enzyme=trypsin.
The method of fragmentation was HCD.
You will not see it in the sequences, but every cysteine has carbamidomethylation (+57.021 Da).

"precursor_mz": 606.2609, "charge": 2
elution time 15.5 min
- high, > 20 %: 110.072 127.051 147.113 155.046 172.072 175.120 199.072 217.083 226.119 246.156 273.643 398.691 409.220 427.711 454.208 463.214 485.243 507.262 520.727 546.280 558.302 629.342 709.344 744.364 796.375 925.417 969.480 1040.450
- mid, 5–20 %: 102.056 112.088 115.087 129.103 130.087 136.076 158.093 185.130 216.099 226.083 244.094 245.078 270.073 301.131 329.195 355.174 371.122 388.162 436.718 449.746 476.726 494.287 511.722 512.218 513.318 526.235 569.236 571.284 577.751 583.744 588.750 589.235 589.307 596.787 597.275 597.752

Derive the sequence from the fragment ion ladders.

Charge 2+ and m/z 606.2609 put the neutral mass of the precursor at 1210.507 Da.

y series (read from the C-terminus; start 19.018, water plus a proton):
y1 175.120: +156.102 = R
y2 246.156: +71.036 = A
y3 409.220: +163.064 = Y
y4 546.280: +137.060 = H
y5 709.344: +163.064 = Y
y6 796.375: +87.031 = S
y7 925.417: +129.042 = E
y8 1040.450: +115.033 = perhaps D
Last y ion to whole peptide (MH+): 171.06 = a gap consistent with G + N

Together the steps give (171.06 Da)(115.033 Da)ESYHYAR, with each open stretch written as its mass.

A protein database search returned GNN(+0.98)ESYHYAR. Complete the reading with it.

171.06 Da is GN, whose residues add up to 171.064.
115.033 Da is N(+0.98), whose residues add up to 115.027.
Whole peptide: calculated 1210.500 Da, measured 1210.507.

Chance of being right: 99%
Fragment ions: y1+ 175.120; y2+ 246.156; y3+ 409.220; y4+ 546.280; y5+ 709.344; y5++ 355.174; y6+ 796.375; y6++ 398.691; y7+ 925.417; y7++ 463.214; y8+ 1040.450; y8++ 520.727; y9++ 577.751; b2+ 172.072; y1-NH3+ 158.093; y7-H2O++ 454.208; y8-H2O++ 511.722; y8-NH3++ 512.218; y9-NH3++ 569.236; b2-NH3+ 155.046; b3-NH3+ 270.073; int. ES-H2O 199.072; int. ES 217.083; int. N(+0.98)E 245.078; int. YH 301.131; int. SYH 388.162; immonium E 102.056; immonium H 110.072; immonium R-NH3 112.088; immonium Y 136.076